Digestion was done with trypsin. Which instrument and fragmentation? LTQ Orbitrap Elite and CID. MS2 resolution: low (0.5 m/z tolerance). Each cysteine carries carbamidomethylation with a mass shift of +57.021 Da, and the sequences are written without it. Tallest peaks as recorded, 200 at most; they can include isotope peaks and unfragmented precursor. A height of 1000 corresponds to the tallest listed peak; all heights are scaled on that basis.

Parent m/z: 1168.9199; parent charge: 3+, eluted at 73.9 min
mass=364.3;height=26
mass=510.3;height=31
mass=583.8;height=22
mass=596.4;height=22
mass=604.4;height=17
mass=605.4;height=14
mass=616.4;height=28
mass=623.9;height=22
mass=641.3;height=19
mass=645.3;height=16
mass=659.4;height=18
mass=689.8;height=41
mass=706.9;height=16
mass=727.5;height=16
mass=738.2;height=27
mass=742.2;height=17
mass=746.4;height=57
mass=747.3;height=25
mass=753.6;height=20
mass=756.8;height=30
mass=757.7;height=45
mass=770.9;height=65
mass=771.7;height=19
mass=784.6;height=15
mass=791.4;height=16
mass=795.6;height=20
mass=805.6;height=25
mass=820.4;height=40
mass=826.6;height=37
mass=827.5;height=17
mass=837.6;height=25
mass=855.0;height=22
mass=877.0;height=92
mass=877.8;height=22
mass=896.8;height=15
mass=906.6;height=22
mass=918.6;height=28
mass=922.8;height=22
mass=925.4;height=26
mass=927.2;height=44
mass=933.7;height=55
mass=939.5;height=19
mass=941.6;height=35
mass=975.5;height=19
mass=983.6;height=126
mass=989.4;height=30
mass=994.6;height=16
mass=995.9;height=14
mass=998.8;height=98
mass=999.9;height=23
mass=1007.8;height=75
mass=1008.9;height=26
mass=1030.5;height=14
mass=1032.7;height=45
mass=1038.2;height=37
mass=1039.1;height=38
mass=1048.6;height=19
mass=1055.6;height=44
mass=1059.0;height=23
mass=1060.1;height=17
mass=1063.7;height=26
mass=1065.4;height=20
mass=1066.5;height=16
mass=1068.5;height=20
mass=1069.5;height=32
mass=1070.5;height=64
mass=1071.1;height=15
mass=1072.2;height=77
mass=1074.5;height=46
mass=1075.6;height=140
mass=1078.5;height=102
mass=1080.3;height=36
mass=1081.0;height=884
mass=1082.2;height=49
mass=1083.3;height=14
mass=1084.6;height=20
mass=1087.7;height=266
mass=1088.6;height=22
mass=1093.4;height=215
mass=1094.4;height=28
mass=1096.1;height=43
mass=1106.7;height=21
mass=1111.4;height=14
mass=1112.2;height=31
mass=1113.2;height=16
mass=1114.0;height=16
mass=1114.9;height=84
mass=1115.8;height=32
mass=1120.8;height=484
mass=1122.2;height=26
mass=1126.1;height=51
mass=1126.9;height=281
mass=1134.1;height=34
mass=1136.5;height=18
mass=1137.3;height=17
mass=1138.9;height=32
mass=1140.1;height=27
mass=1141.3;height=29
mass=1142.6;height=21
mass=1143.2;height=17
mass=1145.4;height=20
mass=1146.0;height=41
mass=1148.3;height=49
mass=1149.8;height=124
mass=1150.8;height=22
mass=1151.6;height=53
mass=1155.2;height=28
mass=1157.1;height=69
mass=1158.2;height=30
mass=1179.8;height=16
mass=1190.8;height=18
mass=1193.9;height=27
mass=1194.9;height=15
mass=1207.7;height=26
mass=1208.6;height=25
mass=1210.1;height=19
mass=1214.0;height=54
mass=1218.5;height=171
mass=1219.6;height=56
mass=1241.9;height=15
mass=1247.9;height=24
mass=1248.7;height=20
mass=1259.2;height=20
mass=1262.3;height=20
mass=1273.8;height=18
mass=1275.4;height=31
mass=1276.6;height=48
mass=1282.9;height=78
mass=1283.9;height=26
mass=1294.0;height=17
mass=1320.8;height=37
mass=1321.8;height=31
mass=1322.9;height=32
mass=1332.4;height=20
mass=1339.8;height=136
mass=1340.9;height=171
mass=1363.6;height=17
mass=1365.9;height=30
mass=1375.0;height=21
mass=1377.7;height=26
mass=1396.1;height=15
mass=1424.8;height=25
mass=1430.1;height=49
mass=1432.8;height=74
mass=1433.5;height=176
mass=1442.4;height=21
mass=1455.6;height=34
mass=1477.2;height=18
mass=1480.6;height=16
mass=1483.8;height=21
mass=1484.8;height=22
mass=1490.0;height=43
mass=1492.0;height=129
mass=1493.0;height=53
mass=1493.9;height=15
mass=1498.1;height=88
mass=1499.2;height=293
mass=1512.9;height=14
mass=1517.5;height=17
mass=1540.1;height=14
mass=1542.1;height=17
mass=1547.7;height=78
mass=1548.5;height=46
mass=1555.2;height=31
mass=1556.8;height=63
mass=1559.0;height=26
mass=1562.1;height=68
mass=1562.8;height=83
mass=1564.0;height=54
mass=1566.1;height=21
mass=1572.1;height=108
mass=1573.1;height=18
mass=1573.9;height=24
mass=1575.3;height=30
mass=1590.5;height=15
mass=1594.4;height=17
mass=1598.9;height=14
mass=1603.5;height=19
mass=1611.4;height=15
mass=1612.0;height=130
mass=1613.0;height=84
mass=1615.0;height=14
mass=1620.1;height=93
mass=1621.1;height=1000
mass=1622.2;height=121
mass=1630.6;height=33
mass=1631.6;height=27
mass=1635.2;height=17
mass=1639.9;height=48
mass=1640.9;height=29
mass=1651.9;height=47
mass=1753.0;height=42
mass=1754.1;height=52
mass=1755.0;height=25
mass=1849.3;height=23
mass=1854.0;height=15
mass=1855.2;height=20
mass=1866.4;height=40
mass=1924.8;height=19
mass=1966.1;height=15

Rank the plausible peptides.
1) AGHPFMWNEHLGYVLTCPSNLGTGLRGGVHVK, confident, 99%

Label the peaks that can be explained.
- 510.3: b5
- 596.4: y6
- 877.0: y17++ or b15++
- 998.8: b17-H2O++ or b17-NH3++
- 1070.5: b9
- 1081.0: y29+++ or y11
- 1087.7: b30+++
- 1093.4: y21++
- 1149.8: y22++
- 1218.5: y23++
- 1339.8: y25++
- 1432.8: y26++
- 1492.0: y15
- 1493.0: y15 isotope
- 1498.1: y27++
- 1562.8: y28-H2O++
- 1572.1: y28++
- 1620.1: y29++
- 1651.9: y16

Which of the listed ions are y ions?
y6, y15, y16, y21, y22, y23, y25, y26, y27, y28 and y29.